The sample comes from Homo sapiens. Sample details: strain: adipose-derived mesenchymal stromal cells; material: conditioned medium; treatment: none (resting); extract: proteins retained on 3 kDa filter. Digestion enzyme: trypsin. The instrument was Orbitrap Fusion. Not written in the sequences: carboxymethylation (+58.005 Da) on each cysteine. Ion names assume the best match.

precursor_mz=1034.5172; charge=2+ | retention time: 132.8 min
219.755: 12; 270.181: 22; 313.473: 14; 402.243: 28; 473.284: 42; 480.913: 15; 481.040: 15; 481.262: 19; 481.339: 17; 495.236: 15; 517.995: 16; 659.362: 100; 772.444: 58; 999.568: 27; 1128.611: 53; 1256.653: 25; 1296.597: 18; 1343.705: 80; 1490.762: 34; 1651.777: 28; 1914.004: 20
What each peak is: 402.24 y3; 473.28 y4; 659.36 y5; 772.44 y6; 999.57 y8; 1128.61 y9; 1256.65 y10; 1343.71 y11; 1490.76 y12; 1651.78 y13; 270.18 b3; 1296.60 b11
Sequence: LGVFCFSQENIIWANLR (very high)
Error: -2.4 ppm
Protein: Cartilage oligomeric matrix protein (COMP, P49747)
Location: 722-738
Taxon: Homo sapiens
Precursor neutral mass: 2067.020 Da
Order not shown by the fragments: L1-V3, N10-I11, N15-R17